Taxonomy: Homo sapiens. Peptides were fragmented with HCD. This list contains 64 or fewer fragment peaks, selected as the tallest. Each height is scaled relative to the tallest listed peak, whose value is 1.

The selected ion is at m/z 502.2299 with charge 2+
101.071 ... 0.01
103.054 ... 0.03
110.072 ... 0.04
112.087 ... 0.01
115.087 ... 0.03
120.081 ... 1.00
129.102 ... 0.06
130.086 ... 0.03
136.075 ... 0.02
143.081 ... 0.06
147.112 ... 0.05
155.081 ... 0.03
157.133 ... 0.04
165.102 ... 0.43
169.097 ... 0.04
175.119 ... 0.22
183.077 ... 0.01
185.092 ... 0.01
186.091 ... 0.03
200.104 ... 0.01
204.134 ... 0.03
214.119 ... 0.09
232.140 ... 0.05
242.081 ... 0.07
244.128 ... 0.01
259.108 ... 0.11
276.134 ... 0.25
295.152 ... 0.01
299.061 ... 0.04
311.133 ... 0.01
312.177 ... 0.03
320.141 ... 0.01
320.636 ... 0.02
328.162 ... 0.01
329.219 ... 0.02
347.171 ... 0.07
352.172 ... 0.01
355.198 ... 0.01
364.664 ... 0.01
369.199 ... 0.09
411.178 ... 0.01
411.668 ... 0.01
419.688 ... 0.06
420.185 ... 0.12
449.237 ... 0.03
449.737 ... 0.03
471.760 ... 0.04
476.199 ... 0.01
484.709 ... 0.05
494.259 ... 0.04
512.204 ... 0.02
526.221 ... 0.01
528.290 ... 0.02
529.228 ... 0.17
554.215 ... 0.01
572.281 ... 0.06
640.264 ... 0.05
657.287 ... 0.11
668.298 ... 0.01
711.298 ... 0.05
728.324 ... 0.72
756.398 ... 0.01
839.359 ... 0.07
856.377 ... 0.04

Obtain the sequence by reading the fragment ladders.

Charge 2+ and m/z 502.2299 put the neutral mass of the precursor at 1002.445 Da.

y ladder, starting at 19.018 for water plus a proton, read from the C-terminus:
y1 175.119: +156.101 = R
y2 312.177: +137.058 = H
y3 369.199: +57.022 = G
y4 529.228: +160.029 = C(+57.02)
y5 657.287: +128.059 = Q
y6 728.324: +71.037 = A
y7 856.377: +128.053 = Q
The whole peptide (MH+) lies 147.08 above the last y ion, matching F

b ions: N-terminus first, starting mass one proton (1.007):
b2 276.134: +275.127 = possibly F + Q, or K + M(+15.99) (order not shown)
b3 347.171: +71.037 = A

Matched peptide: FQAQC[Carbamidomethyl]GHR. Calculated mass: 1002.445 Da.

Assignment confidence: 99%
Fragment assignments: 120.081 (immonium F); 728.324 (y6); 276.134 (b2); 175.119 (y1); 529.228 (y4); 420.185 (y7-NH3^2); 657.287 (y5); 259.108 (b2-NH3); 369.199 (y3); 839.359 (y7-NH3); 347.171 (b3); 640.264 (y5-NH3); 711.298 (y6-NH3); 856.377 (y7); 110.072 (immonium H); 312.177 (y2); 512.204 (y4-NH3); 320.636 (y5-NH3^2); 112.087 (immonium R-NH3); 101.071 (immonium Q); 295.152 (y2-NH3); 352.172 (y3-NH3); 200.104 (int(QA)); 364.664 (y6^2); 328.162 (int(QAQ))